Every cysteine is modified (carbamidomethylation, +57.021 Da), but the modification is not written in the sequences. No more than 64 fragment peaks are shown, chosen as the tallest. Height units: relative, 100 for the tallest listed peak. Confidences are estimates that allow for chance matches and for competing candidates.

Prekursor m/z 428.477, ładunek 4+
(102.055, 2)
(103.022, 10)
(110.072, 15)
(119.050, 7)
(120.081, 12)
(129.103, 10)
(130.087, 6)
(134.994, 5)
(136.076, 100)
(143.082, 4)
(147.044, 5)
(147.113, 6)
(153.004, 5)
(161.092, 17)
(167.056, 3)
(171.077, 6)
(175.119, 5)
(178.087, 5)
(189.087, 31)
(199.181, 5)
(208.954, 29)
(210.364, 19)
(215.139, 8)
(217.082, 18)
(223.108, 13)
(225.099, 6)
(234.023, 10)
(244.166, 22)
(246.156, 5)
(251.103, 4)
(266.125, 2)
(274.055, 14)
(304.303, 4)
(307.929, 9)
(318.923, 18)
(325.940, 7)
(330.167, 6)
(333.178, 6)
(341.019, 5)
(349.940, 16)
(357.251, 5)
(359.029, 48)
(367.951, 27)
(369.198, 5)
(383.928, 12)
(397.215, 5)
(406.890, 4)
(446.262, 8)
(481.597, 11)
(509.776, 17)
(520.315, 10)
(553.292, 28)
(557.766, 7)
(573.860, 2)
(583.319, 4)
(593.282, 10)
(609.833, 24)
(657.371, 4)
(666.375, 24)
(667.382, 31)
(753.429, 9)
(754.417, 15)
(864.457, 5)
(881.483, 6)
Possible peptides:
- YSELISHQGIHIGEK - 99%
Modifications: none
Chemical formula: C76H119N21O24
Bonds covered: 11 of 14
Protein match: Zinc finger protein 30 homolog (ZFP30, Q9Y2G7)
Protein's organism: Homo sapiens
Measured neutral mass: 1709.879 Da
Order not fixed by the main ion series: Y1-S2, G9-I10, G13-E14
Labelled peaks: 102.055 is imm(E), 110.072 is imm(H), 129.103 is y1-18, 130.087 is y1-17, 136.076 is imm(Y), 147.113 is y1, 223.108 is a2, 251.103 is b2, 330.167 is int(SEL), 333.178 is y3, 369.198 is y10(3+), 406.890 is y11(3+), 446.262 is y4, 509.776 is y9(2+), 553.292 is y10(2+), 583.319 is y5, 609.833 is y11(2+), 657.371 is y12-18(2+), 666.375 is y12(2+), 753.429 is y7, 864.457 is y8-17, 881.483 is y8

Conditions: The analysed material came from Homo sapiens. Experimental condition: strain: U2OS; material: cells; method: Q Exactive HF. The protease here was trypsin. Precursors were fragmented using HCD.